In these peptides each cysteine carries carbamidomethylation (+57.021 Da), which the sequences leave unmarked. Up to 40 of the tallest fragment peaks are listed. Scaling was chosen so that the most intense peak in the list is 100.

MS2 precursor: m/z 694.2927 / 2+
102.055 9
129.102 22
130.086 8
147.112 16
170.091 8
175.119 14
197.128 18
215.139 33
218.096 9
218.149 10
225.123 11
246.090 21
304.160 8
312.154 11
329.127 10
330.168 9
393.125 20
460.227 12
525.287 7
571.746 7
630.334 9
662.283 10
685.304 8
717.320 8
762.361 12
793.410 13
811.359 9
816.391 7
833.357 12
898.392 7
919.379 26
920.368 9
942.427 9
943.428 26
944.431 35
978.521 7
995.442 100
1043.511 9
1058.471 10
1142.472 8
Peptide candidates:
1. NMM[Oxidation]PSGMYPGMR, probable
Modified residues: oxidation on M3
Molecular formula: C56H90N16O17S4
Calculated monoisotopic mass: 1386.5553 Da
Matched intensity: 36%
Cleavages seen: 5 of 11
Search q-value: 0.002
Neutral mass: 1386.571 Da
Order taken from the database: N1-M2, G6-M11
Interpreted peaks:
175.119: y1+
218.096: a2+
246.090: b2+
329.127: b3-CH4SO+
393.125: b3+
571.746: y10++
662.283: parent-CH4SO++
811.359: y7+
898.392: y8+
995.442: y9+
1142.472: y10+

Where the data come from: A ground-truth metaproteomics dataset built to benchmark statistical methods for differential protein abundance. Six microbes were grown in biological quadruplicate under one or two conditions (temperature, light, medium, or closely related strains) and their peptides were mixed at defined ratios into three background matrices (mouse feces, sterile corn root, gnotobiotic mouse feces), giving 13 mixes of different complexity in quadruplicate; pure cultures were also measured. Cleaved with trypsin. Instrument: Orbitrap Exploris 480, HCD.